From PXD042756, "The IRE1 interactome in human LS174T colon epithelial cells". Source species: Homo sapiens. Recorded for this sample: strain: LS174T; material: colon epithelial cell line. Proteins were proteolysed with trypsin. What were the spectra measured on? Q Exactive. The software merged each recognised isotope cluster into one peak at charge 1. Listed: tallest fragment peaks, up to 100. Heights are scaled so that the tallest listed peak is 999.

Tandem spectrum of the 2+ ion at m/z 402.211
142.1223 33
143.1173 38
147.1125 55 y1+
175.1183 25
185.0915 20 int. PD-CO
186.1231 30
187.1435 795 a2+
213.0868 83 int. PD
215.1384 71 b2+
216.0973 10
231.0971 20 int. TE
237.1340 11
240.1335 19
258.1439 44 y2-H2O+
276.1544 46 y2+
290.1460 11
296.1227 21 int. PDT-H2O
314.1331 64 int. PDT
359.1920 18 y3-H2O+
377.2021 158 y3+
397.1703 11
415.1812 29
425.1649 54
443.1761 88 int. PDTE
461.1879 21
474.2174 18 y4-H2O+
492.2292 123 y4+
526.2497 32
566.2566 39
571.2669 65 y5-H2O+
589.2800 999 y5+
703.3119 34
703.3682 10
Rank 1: TLPDTEK 99%
Mods: none | Monoisotopic mass: 802.4072 Da | Bond coverage: 5 of 6 | Protein match: Albumin (ALB, P02769) | Position in protein: 538-544 | Residues the ladder does not order: T1-L2